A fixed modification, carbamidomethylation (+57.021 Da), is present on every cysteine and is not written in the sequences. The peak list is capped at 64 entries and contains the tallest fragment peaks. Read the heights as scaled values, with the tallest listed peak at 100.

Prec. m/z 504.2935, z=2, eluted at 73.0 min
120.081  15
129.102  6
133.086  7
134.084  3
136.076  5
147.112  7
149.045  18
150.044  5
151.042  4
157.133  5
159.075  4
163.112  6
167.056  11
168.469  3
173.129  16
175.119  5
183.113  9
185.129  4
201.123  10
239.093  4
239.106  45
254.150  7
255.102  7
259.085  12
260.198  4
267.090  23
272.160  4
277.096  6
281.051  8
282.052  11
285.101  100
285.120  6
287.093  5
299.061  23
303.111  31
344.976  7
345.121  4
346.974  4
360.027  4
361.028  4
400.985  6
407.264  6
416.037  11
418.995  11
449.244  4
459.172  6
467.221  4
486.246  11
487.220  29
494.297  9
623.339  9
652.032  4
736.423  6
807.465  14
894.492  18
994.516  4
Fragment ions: y1+ 147.112; y2+ 260.198; y3+ 407.264; y4+ 494.297; y5+ 623.339; y6+ 736.423; y7+ 807.465; y8+ 894.492; b2+ 201.123; b3+ 272.160; y1-H2O+ 129.102; b2-H2O+ 183.113; b3-H2O+ 254.150; a2+ 173.129; Imm-F 120.081
Rank 1: LSALESFLK (confident)
Mods: none | Formula: C47H78N10O14 | Precursor error: +2.5 ppm | Explained intensity: 23% | Backbone bonds with an ion: 8 of 8 | Protein match: DNA-dependent protein kinase catalytic subunit (PRKDC, P78527) | Protein positions: 313-321 | Protein's organism: Homo sapiens | Neutral mass: 1006.572 Da

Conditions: The sample was prepared from Homo sapiens. Recorded for this sample: strain: SMS-CTR; material: rhabdomyosarcoma cell line; genotype: HRAS Q61K mutant; extract: multiplexed kinase inhibitor bead enrichment. Proteolysis was carried out with trypsin. Setup: Q Exactive HF, HCD.